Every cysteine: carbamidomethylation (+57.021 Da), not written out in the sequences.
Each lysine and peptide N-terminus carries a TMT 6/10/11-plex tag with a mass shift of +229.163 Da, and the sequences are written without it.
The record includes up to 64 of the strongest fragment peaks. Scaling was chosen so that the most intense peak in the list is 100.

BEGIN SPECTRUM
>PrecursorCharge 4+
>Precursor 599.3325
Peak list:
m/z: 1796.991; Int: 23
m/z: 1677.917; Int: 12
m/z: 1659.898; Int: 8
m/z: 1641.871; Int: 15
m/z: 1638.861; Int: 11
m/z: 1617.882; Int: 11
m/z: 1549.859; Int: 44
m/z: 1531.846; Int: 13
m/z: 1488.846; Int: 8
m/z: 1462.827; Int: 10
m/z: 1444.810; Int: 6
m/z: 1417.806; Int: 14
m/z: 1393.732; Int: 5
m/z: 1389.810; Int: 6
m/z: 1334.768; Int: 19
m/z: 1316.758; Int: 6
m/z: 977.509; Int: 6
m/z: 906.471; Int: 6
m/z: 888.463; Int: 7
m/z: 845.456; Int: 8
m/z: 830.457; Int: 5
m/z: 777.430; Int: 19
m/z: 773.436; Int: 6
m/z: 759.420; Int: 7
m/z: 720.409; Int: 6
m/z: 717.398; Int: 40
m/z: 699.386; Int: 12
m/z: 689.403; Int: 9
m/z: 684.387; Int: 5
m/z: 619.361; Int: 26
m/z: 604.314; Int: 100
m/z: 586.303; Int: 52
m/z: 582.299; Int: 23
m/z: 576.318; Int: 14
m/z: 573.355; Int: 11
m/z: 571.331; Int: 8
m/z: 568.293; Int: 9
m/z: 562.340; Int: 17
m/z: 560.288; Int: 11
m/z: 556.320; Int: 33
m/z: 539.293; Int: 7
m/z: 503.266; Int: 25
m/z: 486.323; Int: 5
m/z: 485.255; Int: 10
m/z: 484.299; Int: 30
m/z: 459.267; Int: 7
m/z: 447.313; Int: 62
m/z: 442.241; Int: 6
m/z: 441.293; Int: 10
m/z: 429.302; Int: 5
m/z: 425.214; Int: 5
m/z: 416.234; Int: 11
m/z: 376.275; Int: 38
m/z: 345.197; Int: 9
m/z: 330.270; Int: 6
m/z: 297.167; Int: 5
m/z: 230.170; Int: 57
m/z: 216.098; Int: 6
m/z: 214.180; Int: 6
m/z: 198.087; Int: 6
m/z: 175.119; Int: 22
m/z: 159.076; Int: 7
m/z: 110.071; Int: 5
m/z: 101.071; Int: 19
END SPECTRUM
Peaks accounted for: 376.275: y1 | 447.313: y2 | 562.340: y3 | 619.361: y4 | 720.409: y5 | 777.430: y6 | 906.471: y7 | 977.509: y8 | 1334.768: y9 | 1462.827: y10 | 1549.859: y11 | 1677.917: y12 | 345.197: b1 | 416.234: b2 | 503.266: b3 | 604.314: b4 | 717.398: b5 | 845.456: b6 | 1417.806: b9 | 1488.846: b10 | 1617.882: b11 | 429.302: y2-H2O | 759.420: y6-H2O | 888.463: y7-H2O | 1316.758: y9-H2O | 1444.810: y10-H2O | 1531.846: y11-H2O | 1659.898: y12-H2O | 830.457: y12-H2O 2+ | 485.255: b3-H2O | 586.303: b4-H2O | 699.386: b5-H2O | 576.318: a4 | 689.403: a5 | 1389.810: a9 | 159.076: int(AS) | 198.087: int(QS-H2O) | 216.098: int(QS) | 486.323: int(QK) | 573.355: int(SQK) | 101.071: Imm-Q | 230.170: tag ion
Match: DASTLQSQKAEGTGDAK [99%]
Elemental formula: C92[13C]12H175N24[15N]3O36
Theoretical neutral mass: 2393.3007 Da
Precursor error: +0.1 ppm
Explained intensity: 75%
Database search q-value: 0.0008
Organism: Homo sapiens
Residues whose order the peaks leave open: none

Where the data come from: Material from Homo sapiens was analysed. Sample conditions: material: esophageal biopsy; multiplexed: Barrett's esophagus, paired adjacent normal and non-Barrett's control biopsies. Proteolytic enzyme: trypsin. The mass spectrometer used for acquisition was Q Exactive HF-X. Fragment m/z values are singly charged equivalents where a charge could be assigned, and as recorded otherwise.